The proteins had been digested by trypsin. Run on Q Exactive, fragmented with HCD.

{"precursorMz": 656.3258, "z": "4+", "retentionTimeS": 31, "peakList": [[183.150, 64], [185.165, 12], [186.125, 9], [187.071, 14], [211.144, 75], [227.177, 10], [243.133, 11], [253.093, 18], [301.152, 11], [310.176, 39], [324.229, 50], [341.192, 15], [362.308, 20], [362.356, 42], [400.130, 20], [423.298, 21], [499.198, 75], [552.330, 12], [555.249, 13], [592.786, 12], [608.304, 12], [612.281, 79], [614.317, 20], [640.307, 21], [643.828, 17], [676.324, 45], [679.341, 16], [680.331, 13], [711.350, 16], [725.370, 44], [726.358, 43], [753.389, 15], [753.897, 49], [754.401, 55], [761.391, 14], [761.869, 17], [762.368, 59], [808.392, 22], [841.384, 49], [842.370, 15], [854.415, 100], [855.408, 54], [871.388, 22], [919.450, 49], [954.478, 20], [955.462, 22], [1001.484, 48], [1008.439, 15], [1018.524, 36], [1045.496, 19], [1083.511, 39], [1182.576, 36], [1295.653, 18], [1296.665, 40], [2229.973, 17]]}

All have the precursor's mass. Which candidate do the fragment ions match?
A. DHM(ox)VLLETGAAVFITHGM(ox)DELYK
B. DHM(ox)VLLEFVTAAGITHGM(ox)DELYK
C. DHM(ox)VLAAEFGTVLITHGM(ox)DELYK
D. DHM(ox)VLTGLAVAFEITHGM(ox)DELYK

Select B (DHM(ox)VLLEFVTAAGITHGM(ox)DELYK).

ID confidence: 0.99
Peak identities:
854.42: b7
612.28: b5
499.20: b4
1001.48: b8
725.37: b6
310.18: y2
871.39: y7
640.31: y11 2+
400.13: b3
1045.50: y9-CH4SO
253.09: b2
761.87: y14 2+
711.35: y13 2+
679.34: y13-CH4SO 2+
1008.44: y8
555.25: y9 2+
608.30: y11-CH4SO 2+
301.15: TAAG internal